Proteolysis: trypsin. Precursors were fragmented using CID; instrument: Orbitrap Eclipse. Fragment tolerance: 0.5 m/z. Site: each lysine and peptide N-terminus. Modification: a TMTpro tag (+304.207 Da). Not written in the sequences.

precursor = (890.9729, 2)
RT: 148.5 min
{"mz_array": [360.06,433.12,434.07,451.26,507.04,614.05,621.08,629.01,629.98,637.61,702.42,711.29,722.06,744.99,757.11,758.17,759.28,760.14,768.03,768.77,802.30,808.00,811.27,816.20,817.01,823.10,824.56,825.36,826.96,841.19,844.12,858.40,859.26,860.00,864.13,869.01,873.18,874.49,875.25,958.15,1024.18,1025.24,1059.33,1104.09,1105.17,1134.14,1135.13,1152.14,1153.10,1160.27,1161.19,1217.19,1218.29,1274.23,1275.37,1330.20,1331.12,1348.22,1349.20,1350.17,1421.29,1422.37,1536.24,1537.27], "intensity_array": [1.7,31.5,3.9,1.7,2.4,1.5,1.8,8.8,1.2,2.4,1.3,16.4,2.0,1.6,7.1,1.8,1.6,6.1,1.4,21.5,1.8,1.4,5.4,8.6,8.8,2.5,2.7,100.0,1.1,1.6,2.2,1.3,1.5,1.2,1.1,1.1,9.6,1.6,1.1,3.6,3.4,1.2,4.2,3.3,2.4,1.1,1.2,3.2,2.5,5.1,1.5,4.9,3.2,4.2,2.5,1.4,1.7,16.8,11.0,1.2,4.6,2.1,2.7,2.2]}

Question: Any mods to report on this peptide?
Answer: No reportable modification.

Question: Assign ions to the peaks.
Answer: 507.04 = y4; 722.06 = y6; 823.10 = y7; 1024.18 = y9; 1152.14 = y10; 1348.22 = y12; 433.12 = b1; 629.01 = b3; 757.11 = b4; 844.12 = b5; 958.15 = b6; 1059.33 = b7; 1160.27 = b8; 1274.23 = b9; 1421.29 = b10; 816.20 = a5; 434.07 = b1 isotope; 629.98 = b3 isotope; 758.17 = b4 isotope; 1025.24 = y9 isotope; 1153.10 = y10 isotope; 1161.19 = b8 isotope; 1275.37 = b9 isotope; 1349.20 = y12 isotope; 1422.37 = b10 isotope

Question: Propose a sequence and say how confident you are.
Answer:
1. QPVQSNTTNFDIL (0.99)

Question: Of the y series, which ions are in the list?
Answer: y4, y6, y7, y9, y10 and y12.

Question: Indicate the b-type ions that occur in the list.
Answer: b1, b3, b4, b5, b6, b7, b8, b9 and b10.

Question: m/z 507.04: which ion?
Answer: m/z 507.04 represents y4, namely the last 4 residues (FDIL), charge 1+.